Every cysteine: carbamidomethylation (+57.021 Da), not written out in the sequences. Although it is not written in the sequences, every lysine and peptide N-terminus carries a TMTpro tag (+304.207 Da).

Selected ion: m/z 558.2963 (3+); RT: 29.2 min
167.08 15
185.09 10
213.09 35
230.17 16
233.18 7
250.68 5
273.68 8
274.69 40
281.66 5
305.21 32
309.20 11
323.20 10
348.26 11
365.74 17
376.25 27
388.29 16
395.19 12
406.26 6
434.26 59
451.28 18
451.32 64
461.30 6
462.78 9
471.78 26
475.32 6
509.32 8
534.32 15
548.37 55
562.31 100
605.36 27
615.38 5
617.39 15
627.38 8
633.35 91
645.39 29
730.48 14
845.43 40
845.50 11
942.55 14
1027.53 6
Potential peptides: {"EQAPDIS(ph)PK": 0.99}
Modifications: phosphorylation on S7
Elemental formula: C58[13C]14H120N13[15N]4O25P
Matched intensity: 75%
Backbone bonds with an ion: 6 of 8
Neutral mass: 1671.867 Da
Stretches of unproven order: P4-D5, I6-S7
Matched peaks:
167.08 15 unassigned
185.09 10 int(PD-28)
213.09 35 int(PD)
230.17 16 unassigned
233.18 7 unassigned
250.68 5 unassigned
273.68 8 unassigned
274.69 40 y2^2
281.66 5 unassigned
305.21 32 tag ion
309.20 11 y3-98^2
323.20 10 unassigned
348.26 11 unassigned
365.74 17 y4-98^2
376.25 27 unassigned
388.29 16 unassigned
395.19 12 unassigned
406.26 6 a1
434.26 59 b1
451.28 18 unassigned
451.32 64 y1
461.30 6 unassigned
462.78 9 unassigned
471.78 26 y6-98^2
475.32 6 unassigned
509.32 8 unassigned
534.32 15 a2
548.37 55 y2
562.31 100 b2
605.36 27 a3
615.38 5 unassigned
617.39 15 y3-98
627.38 8 unassigned
633.35 91 b3
645.39 29 unassigned
730.48 14 y4-98
845.43 40 b5
845.50 11 y5-98
942.55 14 y6-98
1027.53 6 b7-98

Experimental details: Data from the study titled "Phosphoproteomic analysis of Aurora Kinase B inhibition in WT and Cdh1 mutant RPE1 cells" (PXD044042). The sample under study is from Homo sapiens. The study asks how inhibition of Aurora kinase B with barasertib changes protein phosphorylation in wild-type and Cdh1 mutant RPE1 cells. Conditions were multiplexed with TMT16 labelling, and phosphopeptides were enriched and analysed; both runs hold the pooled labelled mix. Experimental condition: strain: RPE1; material: cells; tmt mix: wild type and Cdh1 mutant, barasertib and untreated. The peptides come from proteins digested with trypsin. Data were collected with HCD fragmentation on Orbitrap Eclipse.